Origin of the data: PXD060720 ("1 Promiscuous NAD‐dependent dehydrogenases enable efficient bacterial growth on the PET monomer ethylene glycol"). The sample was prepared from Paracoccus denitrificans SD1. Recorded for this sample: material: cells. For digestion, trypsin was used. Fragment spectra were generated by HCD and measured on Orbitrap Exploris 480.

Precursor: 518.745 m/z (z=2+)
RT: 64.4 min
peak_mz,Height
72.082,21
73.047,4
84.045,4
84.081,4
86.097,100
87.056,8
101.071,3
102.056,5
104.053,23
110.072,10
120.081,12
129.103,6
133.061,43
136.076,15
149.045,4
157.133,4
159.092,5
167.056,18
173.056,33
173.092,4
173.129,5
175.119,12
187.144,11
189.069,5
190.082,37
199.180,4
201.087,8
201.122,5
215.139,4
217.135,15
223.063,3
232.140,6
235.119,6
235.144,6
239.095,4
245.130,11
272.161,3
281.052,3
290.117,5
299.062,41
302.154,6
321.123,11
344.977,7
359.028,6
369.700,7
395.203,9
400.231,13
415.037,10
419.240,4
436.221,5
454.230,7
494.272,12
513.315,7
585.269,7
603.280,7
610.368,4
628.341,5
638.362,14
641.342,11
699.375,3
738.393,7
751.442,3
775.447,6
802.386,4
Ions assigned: y(1)+ 133.061 | y(2)+ 190.082 | y(3)+ 321.123 | b(2)+ 201.087 | b(6)+ 603.280 | y(2)-NH3+ 173.056 | b(5)-H2O+ 454.230 | b(6)-H2O+ 585.269 | a(1)+ 102.056 | a(2)+ 173.092 | LT-CO internal 187.144 | GM internal 189.069 | LT internal 215.139 | MI-CO internal 217.135 | MI internal 245.130 | LTG internal 272.161 | TGM internal 290.117 | GMI internal 302.154 | E-H2O immonium 84.045 | L/I immonium 86.097 | N immonium 87.056 | M immonium 104.053
Rank 1: EALTGMIMGN
ID confidence: confident
Elemental formula: C42H73N11O15S2; Share of listed intensity explained: 51%; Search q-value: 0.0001; Source protein: Putative signal-transduction protein with CBS domains (Pden_4477, A1BAJ7); Residues the ladder does not order: E1-A2, L3-M6